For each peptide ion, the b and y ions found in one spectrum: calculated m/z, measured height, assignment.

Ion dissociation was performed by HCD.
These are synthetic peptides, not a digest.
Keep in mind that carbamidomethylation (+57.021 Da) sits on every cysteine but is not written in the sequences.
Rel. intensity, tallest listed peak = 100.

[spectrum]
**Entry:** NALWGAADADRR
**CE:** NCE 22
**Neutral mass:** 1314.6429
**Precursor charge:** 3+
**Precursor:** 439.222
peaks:
166.114 (1) (y2^2+)
175.119 (1) (y1)
186.087 (15) (b2)
259.146 (3) (y4^2+)
299.171 (15) (b3)
316.659 (1) (y5^2+)
331.220 (6) (y2)
352.178 (1) (y6^2+)
387.696 (2) (y7^2+)
416.207 (40) (y8^2+)
485.251 (2) (b4)
509.247 (100) (y9^2+)
517.284 (1) (y4)
542.272 (1) (b5)
565.789 (78) (y10^2+)
601.307 (12) (y11^2+)
632.311 (1) (y5)
831.407 (1) (y8)

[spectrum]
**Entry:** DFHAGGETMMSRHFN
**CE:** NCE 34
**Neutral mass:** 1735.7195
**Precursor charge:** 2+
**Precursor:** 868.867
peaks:
133.061 (2) (y1)
263.103 (1) (b2)
280.129 (2) (y2)
400.162 (100) (b3)
417.188 (8) (y3)
471.199 (20) (b4)
528.220 (6) (b5)
573.289 (3) (y4)
585.242 (4) (b6)
633.771 (1) (y11^2+)
660.321 (7) (y5)
660.777 (3) (b12^2+)
669.290 (5) (y12^2+)
714.284 (5) (b7)
729.306 (19) (b13^2+)
737.819 (28) (y13^2+)
791.362 (7) (y6)
802.840 (6) (b14^2+)
811.354 (8) (y14^2+)
815.332 (3) (b8)
922.402 (7) (y7)
946.372 (1) (b9)
1023.450 (10) (y8)
1152.492 (6) (y9)
1209.514 (8) (y10)
1266.535 (34) (y11)
1320.546 (16) (b12)
1337.573 (24) (y12)

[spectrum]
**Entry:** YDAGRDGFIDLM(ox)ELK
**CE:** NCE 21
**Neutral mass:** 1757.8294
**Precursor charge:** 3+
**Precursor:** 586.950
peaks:
147.113 (4) (y1)
260.197 (4) (y2)
279.098 (37) (b2)
282.132 (1) (b5^2+)
325.183 (2) (y5^2+)
339.646 (1) (b6^2+)
350.135 (4) (b3)
368.156 (1) (b7^2+)
382.697 (5) (y6^2+)
389.239 (2) (y3)
439.239 (11) (y7^2+)
441.691 (11) (b8^2+)
498.233 (9) (b9^2+)
512.773 (1) (y8^2+)
536.275 (7) (y4)
555.746 (9) (b10^2+)
563.257 (1) (b5)
598.797 (1) (y10^2+)
612.288 (1) (b11^2+)
649.359 (10) (y5)
676.848 (1) (y11^2+)
678.284 (1) (b6)
685.806 (1) (b12^2+)
705.358 (16) (y12^2+)
735.306 (2) (b7)
740.877 (100) (y13^2+)
750.327 (3) (b13^2+)
764.386 (40) (y6)
798.390 (49) (y14^2+)
806.869 (1) (b14^2+)
877.470 (8) (y7)
882.374 (20) (b8)
995.458 (2) (b9)
1024.538 (1) (y8)
1081.560 (1) (y9)
1110.485 (1) (b10)
1223.569 (1) (b11)

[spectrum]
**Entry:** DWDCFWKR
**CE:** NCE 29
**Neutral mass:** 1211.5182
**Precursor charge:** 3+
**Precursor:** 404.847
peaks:
175.119 (44) (y1)
302.114 (9) (b2)
303.214 (35) (y2)
318.684 (8) (y4^2+)
398.700 (61) (y5^2+)
456.213 (100) (y6^2+)
489.293 (69) (y3)
549.253 (6) (y7^2+)
636.362 (81) (y4)
796.392 (10) (y5)
911.419 (9) (y6)

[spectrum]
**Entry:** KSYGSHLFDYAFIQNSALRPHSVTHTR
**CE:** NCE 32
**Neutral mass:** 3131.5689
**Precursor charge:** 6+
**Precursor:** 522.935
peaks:
175.119 (13) (y1)
207.116 (5) (y3^2+)
216.134 (3) (b2)
257.640 (4) (y4^2+)
276.167 (6) (y2)
307.174 (2) (y5^2+)
330.659 (6) (b6^2+)
350.690 (8) (y6^2+)
379.198 (2) (b3)
387.201 (9) (b7^2+)
401.895 (5) (y10^3+)
413.226 (10) (y3)
419.220 (3) (y7^2+)
425.574 (9) (y11^3+)
436.219 (2) (b4)
454.585 (20) (y12^3+)
460.735 (8) (b8^2+)
467.746 (8) (y8^2+)
492.599 (27) (y13^3+)
514.273 (33) (y4)
518.248 (100) (b9^2+)
535.285 (21) (y14^3+)
545.797 (20) (y9^2+)
572.980 (11) (y15^3+)
599.780 (50) (b10^2+)
602.339 (34) (y10^2+)
613.342 (11) (y5)
622.003 (7) (y16^3+)
635.299 (93) (b11^2+)
637.857 (35) (y11^2+)
645.682 (1) (y17^3+)
660.310 (9) (b6)
681.373 (56) (y12^2+)
700.374 (18) (y6)
708.833 (28) (b12^2+)
738.395 (54) (y13^2+)
765.375 (2) (b13^2+)
773.394 (7) (b7)
802.424 (25) (y14^2+)
837.433 (2) (y7)
858.966 (2) (y15^2+)
920.462 (2) (b8)
934.485 (7) (y8)
1035.489 (7) (b9)
1198.553 (2) (b10)
1269.590 (11) (b11)
1416.658 (2) (b12)

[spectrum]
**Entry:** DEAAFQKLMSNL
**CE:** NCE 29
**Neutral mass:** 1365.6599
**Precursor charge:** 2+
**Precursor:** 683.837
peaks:
132.102 (19) (y1)
245.077 (100) (b2)
246.145 (20) (y2)
316.114 (100) (b3)
333.177 (19) (y3)
387.151 (52) (b4)
395.690 (2) (b7^2+)
452.232 (3) (b8^2+)
464.217 (7) (y4)
490.765 (5) (y8^2+)
517.752 (3) (b9^2+)
526.284 (2) (y9^2+)
534.219 (11) (b5)
561.268 (2) (b10^2+)
577.301 (4) (y5)
662.278 (9) (b6)
705.396 (20) (y6)
790.373 (9) (b7)
833.455 (25) (y7)
903.457 (29) (b8)
980.523 (36) (y8)
1034.498 (25) (b9)
1051.560 (17) (y9)
1121.530 (10) (b10)
1122.598 (14) (y10)
1235.573 (3) (b11)

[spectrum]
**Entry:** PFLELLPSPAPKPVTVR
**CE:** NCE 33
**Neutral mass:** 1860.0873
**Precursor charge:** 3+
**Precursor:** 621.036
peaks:
175.119 (4) (y1)
245.128 (11) (b2)
286.182 (2) (y5^2+)
350.229 (15) (y6^2+)
358.213 (7) (b3)
398.756 (100) (y7^2+)
474.303 (1) (y4)
482.801 (9) (y9^2+)
487.255 (15) (b4)
526.317 (3) (y10^2+)
571.356 (5) (y5)
574.843 (8) (y11^2+)
600.339 (26) (b5)
631.385 (1) (y12^2+)
694.403 (2) (b13^2+)
699.451 (31) (y6)
713.423 (32) (b6)
796.504 (49) (y7)
810.476 (2) (b7)
867.541 (7) (y8)
897.508 (8) (b8)
964.594 (11) (y9)
1051.626 (4) (y10)
1065.598 (4) (b10)
1148.679 (7) (y11)

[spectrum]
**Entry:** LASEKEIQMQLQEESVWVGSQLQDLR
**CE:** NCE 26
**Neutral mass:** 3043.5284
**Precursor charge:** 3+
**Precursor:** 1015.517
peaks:
175.119 (8) (y1)
185.128 (2) (b2)
288.203 (10) (y2)
401.203 (3) (b4)
403.230 (7) (y3)
531.289 (9) (y4)
601.320 (7) (y10^2+)
636.337 (3) (b11^2+)
644.373 (8) (y5)
658.341 (4) (b6)
700.366 (2) (b12^2+)
764.887 (5) (b13^2+)
771.425 (8) (b7)
772.431 (7) (y6)
829.409 (3) (b14^2+)
859.463 (14) (y7)
872.925 (5) (b15^2+)
899.483 (11) (b8)
916.485 (65) (y8)
922.459 (5) (b16^2+)
943.984 (7) (y16^2+)
1008.013 (6) (y17^2+)
1015.553 (100) (y9)
1030.524 (7) (b9)
1065.033 (3) (b18^2+)
1158.582 (6) (b10)
1201.632 (30) (y10)
1271.666 (4) (b11)
1300.701 (5) (y11)
1387.733 (4) (y12)
1645.818 (3) (y14)

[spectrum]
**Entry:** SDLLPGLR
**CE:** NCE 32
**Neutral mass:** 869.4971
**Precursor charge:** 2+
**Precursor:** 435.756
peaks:
175.119 (7) (y1)
203.066 (14) (b2)
221.642 (7) (y4^2+)
278.184 (1) (y5^2+)
288.203 (1) (y2)
316.150 (25) (b3)
345.224 (3) (y3)
429.234 (1) (b4)
442.277 (100) (y4)
555.361 (20) (y5)
668.445 (15) (y6)
783.472 (2) (y7)

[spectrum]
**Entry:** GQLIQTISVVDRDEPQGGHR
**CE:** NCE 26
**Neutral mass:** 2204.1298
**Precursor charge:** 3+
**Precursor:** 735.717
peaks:
175.119 (15) (y1)
186.087 (52) (b2)
299.171 (53) (b3)
412.255 (13) (b4)
526.255 (6) (y9^2+)
633.303 (12) (y11^2+)
651.332 (10) (y6)
682.837 (13) (y12^2+)
726.353 (60) (y13^2+)
782.895 (26) (y14^2+)
833.419 (59) (y15^2+)
897.448 (100) (y16^2+)
953.990 (55) (y17^2+)
1010.532 (38) (y18^2+)

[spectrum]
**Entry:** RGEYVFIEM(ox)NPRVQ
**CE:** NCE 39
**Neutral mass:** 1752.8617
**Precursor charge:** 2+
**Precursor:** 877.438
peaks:
147.076 (49) (y1)
214.130 (14) (b2)
246.145 (40) (y2)
343.172 (65) (b3)
402.246 (7) (y3)
433.232 (10) (b7^2+)
499.299 (100) (y4)
506.236 (26) (b4)
605.304 (53) (b5)
613.342 (49) (y5)
752.373 (83) (b6)
754.869 (7) (b12^2+)
760.377 (5) (y6)
865.457 (53) (b7)
889.420 (5) (y7)
994.499 (99) (b8)
1149.572 (5) (y9)
1255.578 (9) (b10)

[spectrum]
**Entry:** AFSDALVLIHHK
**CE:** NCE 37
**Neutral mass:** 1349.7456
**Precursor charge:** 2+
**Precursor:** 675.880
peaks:
147.113 (19) (y1)
219.113 (69) (b2)
284.172 (81) (y2)
306.145 (10) (b3)
421.172 (18) (b4)
421.231 (100) (y3)
492.209 (15) (b5)
534.315 (31) (y4)
605.293 (8) (b6)
647.399 (58) (y5)
704.361 (7) (b7)
746.467 (55) (y6)
859.551 (25) (y7)
930.588 (16) (y8)
1045.615 (13) (y9)
1132.647 (33) (y10)

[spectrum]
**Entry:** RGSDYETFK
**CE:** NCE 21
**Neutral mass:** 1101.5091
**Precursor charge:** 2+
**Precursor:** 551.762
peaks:
147.113 (50) (y1)
294.181 (26) (y2)
395.229 (24) (y3)
416.189 (97) (b4)
687.335 (36) (y5)
708.295 (29) (b6)
809.342 (59) (b7)
956.411 (100) (b8)

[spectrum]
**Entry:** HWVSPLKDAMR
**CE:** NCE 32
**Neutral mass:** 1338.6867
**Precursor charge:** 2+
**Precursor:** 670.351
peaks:
175.119 (31) (y1)
324.146 (81) (b2)
377.197 (26) (y3)
423.214 (15) (b3)
459.247 (10) (y8^2+)
492.223 (8) (y4)
508.781 (9) (y9^2+)
510.246 (7) (b4)
601.821 (19) (y10^2+)
733.403 (3) (y6)
830.455 (33) (y7)
917.487 (63) (y8)
1016.556 (100) (y9)
1202.635 (34) (y10)